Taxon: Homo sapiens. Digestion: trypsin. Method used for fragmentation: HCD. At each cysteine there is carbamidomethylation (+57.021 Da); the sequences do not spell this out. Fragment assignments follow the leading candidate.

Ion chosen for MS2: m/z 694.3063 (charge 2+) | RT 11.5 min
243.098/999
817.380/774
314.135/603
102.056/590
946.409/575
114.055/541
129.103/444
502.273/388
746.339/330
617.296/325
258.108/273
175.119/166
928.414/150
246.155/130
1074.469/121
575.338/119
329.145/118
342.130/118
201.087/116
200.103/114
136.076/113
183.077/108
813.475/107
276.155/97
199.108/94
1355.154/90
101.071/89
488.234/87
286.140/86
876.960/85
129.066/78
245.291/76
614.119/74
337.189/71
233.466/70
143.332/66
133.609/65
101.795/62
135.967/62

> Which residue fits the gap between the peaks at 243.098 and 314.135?
The spacing comes out at 71.037. That corresponds to alanine (A), residue mass 71.037.

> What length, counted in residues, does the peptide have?
Number of residues: 12.

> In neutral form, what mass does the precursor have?
M = (m/z − 1.00728) × 2 = 1386.598 Da.

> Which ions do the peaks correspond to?
y1 = 175.119, y2 = 246.155, y4 = 502.273, y5 = 617.296, y6 = 746.339, y7 = 817.380, y8 = 946.409, y9 = 1074.469, b1 = 114.055, b2 = 243.098, b3 = 314.135, y8-H2O = 928.414, a3 = 286.140, internal EA-H2O = 183.077, internal AQ = 200.103, internal EA = 201.087, internal QE = 258.108, internal EAQ = 329.145, imm. Q = 101.071, imm. E = 102.056

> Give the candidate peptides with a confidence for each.
(+42.01)-AEAQEAEDQQAR 99%